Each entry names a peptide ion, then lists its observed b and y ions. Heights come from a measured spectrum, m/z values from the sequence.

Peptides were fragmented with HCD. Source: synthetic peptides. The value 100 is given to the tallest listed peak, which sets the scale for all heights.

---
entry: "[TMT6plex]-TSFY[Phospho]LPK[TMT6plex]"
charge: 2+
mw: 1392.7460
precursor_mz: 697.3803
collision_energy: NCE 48
productMz: [331.218, 376.276, 418.250, 473.328, 565.318, 586.413, 808.348, 921.432]
intensity: [35, 26, 38, 100, 46, 10, 19, 3]
assignment: ["b1", "y1", "b2", "y2", "b3", "y3", "b4", "b5"]

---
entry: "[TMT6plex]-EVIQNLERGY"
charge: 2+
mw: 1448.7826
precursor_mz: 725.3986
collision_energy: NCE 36
productMz: [182.081, 239.103, 359.213, 395.204, 458.281, 524.246, 571.365, 606.351, 634.862, 637.330, 699.424, 751.373, 813.467, 879.432, 926.551, 992.516, 1055.593, 1091.584]
intensity: [10, 13, 95, 46, 95, 8, 81, 29, 11, 11, 73, 21, 100, 36, 32, 56, 38, 67]
assignment: ["y1", "y2", "b1", "y3", "b2", "y4", "b3", "b8++", "b9++", "y5", "b4", "y6", "b5", "y7", "b6", "y8", "b7", "y9"]

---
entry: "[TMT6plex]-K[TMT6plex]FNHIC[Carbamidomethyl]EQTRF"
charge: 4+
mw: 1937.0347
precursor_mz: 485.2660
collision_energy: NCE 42
productMz: [166.086, 294.218, 322.187, 329.204, 367.752, 423.235, 424.773, 493.303, 549.845, 551.294, 587.428, 680.336, 734.497, 840.367, 848.539, 953.451]
intensity: [2, 9, 3, 3, 16, 5, 100, 30, 2, 9, 4, 9, 2, 26, 10, 4]
assignment: ["y1", "b1++", "y2", "b4+++", "b2++", "y3", "b3++", "b4++", "b5++", "y4", "b1", "y5", "b2", "y6", "b3", "y7"]

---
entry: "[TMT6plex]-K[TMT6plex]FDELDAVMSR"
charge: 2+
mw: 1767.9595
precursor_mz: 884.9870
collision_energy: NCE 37
productMz: [175.119, 262.151, 393.191, 492.260, 546.329, 563.297, 587.428, 603.842, 639.361, 678.324, 688.895, 734.497, 754.415, 791.408, 797.931, 849.523, 920.451, 978.566, 1035.478, 1091.650, 1182.546, 1206.677, 1277.714, 1376.783, 1507.823, 1594.855]
intensity: [16, 6, 5, 4, 4, 100, 18, 50, 49, 5, 26, 6, 6, 14, 5, 34, 44, 11, 5, 4, 15, 48, 14, 8, 4, 13]
assignment: ["y1", "y2", "y3", "y4", "b5++", "y5", "b1", "b6++", "b7++", "y6", "b8++", "b2", "b9++", "y7", "b10++", "b3", "y8", "b4", "y9", "b5", "y10", "b6", "b7", "b8", "b9", "b10"]

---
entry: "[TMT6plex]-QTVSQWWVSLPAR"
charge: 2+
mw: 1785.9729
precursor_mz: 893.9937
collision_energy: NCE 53
productMz: [175.119, 246.156, 343.209, 358.229, 456.293, 459.276, 543.325, 558.345, 645.377, 773.435, 959.515]
intensity: [79, 5, 25, 100, 5, 76, 4, 38, 34, 26, 3]
assignment: ["y1", "y2", "y3", "b1", "y4", "b2", "y5", "b3", "b4", "b5", "b6"]

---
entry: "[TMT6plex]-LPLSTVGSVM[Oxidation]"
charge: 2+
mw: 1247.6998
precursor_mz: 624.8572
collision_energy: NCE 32
productMz: [166.053, 265.122, 343.254, 352.154, 409.175, 508.244, 553.391, 640.423, 741.471, 840.539, 897.561, 984.593, 1083.661]
intensity: [100, 39, 41, 5, 8, 3, 15, 20, 85, 47, 36, 66, 21]
assignment: ["y1", "y2", "b1", "y3", "y4", "y5", "b3", "b4", "b5", "b6", "b7", "b8", "b9"]

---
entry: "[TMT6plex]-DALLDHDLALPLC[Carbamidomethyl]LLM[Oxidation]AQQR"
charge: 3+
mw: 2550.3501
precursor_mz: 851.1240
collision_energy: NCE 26
productMz: [175.119, 303.178, 431.236, 447.748, 502.273, 505.261, 561.803, 597.322, 623.326, 649.309, 653.864, 679.868, 702.390, 757.429, 758.932, 762.393, 838.948, 875.477, 895.490, 952.032, 1035.507, 1193.636, 1245.644, 1306.720, 1358.728, 1429.765]
intensity: [1, 2, 2, 3, 3, 27, 31, 100, 17, 4, 43, 4, 2, 3, 3, 4, 2, 2, 2, 1, 3, 2, 24, 5, 2, 1]
assignment: ["y1", "y2", "y3", "b6++", "y4", "b7++", "b8++", "b9++", "y10++", "y5", "b10++", "y11++", "b11++", "b5", "b12++", "y6", "b13++", "y7", "b14++", "b15++", "y8", "b9", "y10", "b10", "y11", "y12"]